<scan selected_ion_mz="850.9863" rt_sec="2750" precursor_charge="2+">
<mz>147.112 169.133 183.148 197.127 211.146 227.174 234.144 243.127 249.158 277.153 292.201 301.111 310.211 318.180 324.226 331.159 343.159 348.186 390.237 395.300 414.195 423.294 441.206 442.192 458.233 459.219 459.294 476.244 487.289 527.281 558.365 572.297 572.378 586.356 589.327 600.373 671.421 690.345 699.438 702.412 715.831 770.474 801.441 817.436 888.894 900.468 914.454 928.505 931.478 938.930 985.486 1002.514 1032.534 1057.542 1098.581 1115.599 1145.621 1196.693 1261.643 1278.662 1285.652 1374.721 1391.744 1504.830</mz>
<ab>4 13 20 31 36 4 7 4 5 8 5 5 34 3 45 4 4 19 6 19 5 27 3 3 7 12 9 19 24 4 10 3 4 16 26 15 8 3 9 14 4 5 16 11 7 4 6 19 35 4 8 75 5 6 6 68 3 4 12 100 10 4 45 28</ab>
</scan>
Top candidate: VPLLYLANDILQNSK
P(correct): 0.99
Modified residues: none
Molecular formula: C78H129N19O23
Theoretical neutral mass: 1699.9509 Da
Precursor error: +4.2 ppm
Intensity explained: 83%
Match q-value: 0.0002
Order taken from the database: none
Fragment matches:
* 1278.66 = y11+
* 1002.51 = y9+
* 1115.60 = y10+
* 324.23 = int PLL
* 1391.74 = y12+
* 931.48 = y8+
* 310.21 = b3+
* 197.13 = b2+
* 1504.83 = y13+
* 423.29 = b4+
* 589.33 = y5+
* 487.29 = int PLLY
* 395.30 = a4+
* 476.24 = y4+
* 348.19 = y3+
* 801.44 = y14++
* 586.36 = b5+
* 600.37 = int PLLYL
* 702.41 = y6+
* 169.13 = a2+
* 459.22 = y4-NH3+
* 1261.64 = y11-NH3+
* 817.44 = y7+
* 558.37 = a5+
* 699.44 = b6+
* 985.49 = y9-NH3+
* 277.15 = int LY
* 234.14 = y2+
* 458.23 = y4-H2O+
* 390.24 = int LLY
* 914.45 = y8-NH3+
* 1098.58 = y10-NH3+
* 292.20 = b3-H2O+
* 414.20 = int LAND
* 301.11 = int AND
* 249.16 = int LY-CO
* 770.47 = b7+
* 227.17 = int LL
* 343.16 = int NDI
* 1374.72 = y12-NH3+
* 331.16 = y3-NH3+
* 147.11 = y1+
* 572.30 = y5-NH3+

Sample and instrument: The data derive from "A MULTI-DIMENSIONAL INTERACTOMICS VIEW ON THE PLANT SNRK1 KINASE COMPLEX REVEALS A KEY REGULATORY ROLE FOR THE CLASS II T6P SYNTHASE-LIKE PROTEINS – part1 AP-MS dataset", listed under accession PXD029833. Taxon: Arabidopsis thaliana. Cleavage enzyme: trypsin.